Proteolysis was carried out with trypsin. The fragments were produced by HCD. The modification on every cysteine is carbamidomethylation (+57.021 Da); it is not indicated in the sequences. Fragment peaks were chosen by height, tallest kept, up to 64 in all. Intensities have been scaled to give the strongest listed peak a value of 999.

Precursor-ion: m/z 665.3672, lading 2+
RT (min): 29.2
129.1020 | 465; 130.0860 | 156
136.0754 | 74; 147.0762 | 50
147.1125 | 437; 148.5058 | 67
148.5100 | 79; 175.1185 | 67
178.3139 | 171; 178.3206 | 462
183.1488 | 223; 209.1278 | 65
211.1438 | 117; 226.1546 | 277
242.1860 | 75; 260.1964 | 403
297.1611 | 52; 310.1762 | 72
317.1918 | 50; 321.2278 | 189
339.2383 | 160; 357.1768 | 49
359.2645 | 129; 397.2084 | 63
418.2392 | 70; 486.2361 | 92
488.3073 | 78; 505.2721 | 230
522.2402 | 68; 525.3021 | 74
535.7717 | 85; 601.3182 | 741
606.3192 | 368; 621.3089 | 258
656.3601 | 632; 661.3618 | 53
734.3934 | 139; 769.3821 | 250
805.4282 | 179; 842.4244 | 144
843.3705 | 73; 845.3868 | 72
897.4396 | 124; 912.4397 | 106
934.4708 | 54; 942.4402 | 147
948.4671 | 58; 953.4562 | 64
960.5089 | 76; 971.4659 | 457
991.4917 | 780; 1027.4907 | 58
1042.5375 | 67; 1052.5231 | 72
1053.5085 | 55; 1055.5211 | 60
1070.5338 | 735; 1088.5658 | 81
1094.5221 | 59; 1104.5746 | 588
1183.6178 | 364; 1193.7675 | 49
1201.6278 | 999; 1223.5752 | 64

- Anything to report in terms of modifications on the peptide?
  None to report.

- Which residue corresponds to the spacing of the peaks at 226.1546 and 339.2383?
  The observed gap, 113.0837, agrees with the residue mass of leucine or isoleucine (L/I), 113.0841.

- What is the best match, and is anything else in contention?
  KPLGESTEEVLK (99%)

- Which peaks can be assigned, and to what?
  129.10 y1-H2O, 130.09 y1-NH3, 147.11 y1, 183.15 int PL-CO, 209.13 b2-NH3, 211.14 int PL, 226.15 b2, 242.19 y2-H2O, 260.20 y2, 321.23 b3-H2O, 339.24 b3, 359.26 y3, 397.21 int PLGE, 486.24 b9^2+, 488.31 y4, 525.30 b5, 535.77 b10^2+, 601.32 y11^2+, 656.36 p-H2O^2+, 805.43 y7, 842.42 b8, 934.47 y8, 953.46 b9-H2O, 971.47 b9, 991.49 y9, 1042.54 a10, 1052.52 b10-H2O, 1053.51 b10-NH3, 1070.53 b10, 1104.57 y10, 1183.62 b11, 1201.63 y11

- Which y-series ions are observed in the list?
  y1, y2, y3, y4, y7, y8, y9, y10 and y11.

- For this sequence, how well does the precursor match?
  Calculated m/z 665.3666 implies an error of +0.8 ppm.

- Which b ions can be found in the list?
  b2, b3, b5, b8, b9, b10 and b11.

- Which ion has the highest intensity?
  For m/z 1201.6278, the assignment is y11: the last 11 residues (PLGESTEEVLK), charge 1+.